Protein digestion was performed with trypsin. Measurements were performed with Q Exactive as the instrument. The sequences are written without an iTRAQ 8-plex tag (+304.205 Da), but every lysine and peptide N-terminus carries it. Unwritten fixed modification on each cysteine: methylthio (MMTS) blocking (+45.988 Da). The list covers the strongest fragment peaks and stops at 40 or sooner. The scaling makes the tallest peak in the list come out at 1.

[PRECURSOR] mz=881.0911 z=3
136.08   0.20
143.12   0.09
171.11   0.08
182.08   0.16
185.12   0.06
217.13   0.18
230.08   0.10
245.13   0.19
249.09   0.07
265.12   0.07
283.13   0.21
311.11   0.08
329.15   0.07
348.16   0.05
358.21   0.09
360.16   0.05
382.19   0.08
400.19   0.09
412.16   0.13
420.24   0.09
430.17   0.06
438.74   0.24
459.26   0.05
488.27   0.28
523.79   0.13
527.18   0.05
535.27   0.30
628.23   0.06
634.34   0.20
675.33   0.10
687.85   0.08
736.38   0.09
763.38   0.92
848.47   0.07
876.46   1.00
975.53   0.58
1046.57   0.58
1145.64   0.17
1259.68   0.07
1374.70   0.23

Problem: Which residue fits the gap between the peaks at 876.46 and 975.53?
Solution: Observed difference: 99.07. Matching residue: valine (V). Residue mass: 99.07.

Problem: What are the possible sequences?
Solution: DDVELVAVNDPFITTDYM[+15.9949]TY, probability 99%

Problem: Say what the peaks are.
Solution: 171.11 [int(VA)], 217.13 [int(PF-CO)], 245.13 [int(PF)], 265.12 [y2-H2O], 283.13 [y2], 358.21 [int(PFI)], 360.16 [int(DPF)], 412.16 [y3-H2O], 420.24 [b1], 459.26 [int(PFIT)], 527.18 [int(TDYM[+15.9949])], 535.27 [b2], 634.34 [b3], 675.33 [int(PFITTD)], 763.38 [b4], 848.47 [a5], 876.46 [b5], 975.53 [b6], 1046.57 [b7], 1145.64 [b8], 1259.68 [b9], 1374.70 [b10]

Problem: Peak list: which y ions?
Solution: y2.

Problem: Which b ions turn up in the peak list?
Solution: b1, b2, b3, b4, b5, b6, b7, b8, b9 and b10.

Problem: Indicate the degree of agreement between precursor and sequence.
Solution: The theoretical value, m/z 881.0893, yields a relative error of +2.1 ppm.